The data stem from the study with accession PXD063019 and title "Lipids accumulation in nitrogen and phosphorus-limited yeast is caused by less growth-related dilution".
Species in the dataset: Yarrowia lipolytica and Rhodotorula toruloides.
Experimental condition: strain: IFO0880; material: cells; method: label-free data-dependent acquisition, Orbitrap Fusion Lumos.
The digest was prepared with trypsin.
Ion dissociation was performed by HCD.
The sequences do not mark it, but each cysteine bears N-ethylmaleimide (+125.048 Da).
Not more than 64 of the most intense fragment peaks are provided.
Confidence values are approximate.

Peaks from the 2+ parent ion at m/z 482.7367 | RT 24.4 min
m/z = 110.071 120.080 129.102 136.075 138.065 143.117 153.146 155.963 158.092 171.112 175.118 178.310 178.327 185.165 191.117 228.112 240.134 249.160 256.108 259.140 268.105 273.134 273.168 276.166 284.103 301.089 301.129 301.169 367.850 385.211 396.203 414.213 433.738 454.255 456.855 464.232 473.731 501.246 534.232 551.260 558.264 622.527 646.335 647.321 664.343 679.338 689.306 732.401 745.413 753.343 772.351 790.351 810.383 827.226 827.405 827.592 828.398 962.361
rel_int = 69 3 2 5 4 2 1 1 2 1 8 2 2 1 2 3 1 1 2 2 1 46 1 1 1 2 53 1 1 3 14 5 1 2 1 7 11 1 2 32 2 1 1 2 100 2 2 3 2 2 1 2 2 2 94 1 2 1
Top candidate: HYLSGMTR (very high, 99%)
Elemental formula: C41H65N13O12S | Calculated monoisotopic mass: 963.4596 Da | Intensity explained: 88% | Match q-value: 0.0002 | Precursor neutral mass: 963.459 Da
Annotation: {"175.118": "y1", "276.166": "y2", "464.232": "y4", "551.260": "y5", "664.343": "y6", "827.405": "y7", "301.129": "b2", "414.213": "b3", "501.246": "b4", "558.264": "b5", "689.306": "b6", "790.351": "b7", "158.092": "y1-NH3", "259.140": "y2-NH3", "534.232": "y5-NH3", "646.335": "y6-H2O", "647.321": "y6-NH3", "810.383": "y7-NH3", "396.203": "b3-H2O", "273.134": "a2", "473.731": "precursor-H2O++", "110.071": "Imm-H", "136.075": "Imm-Y"}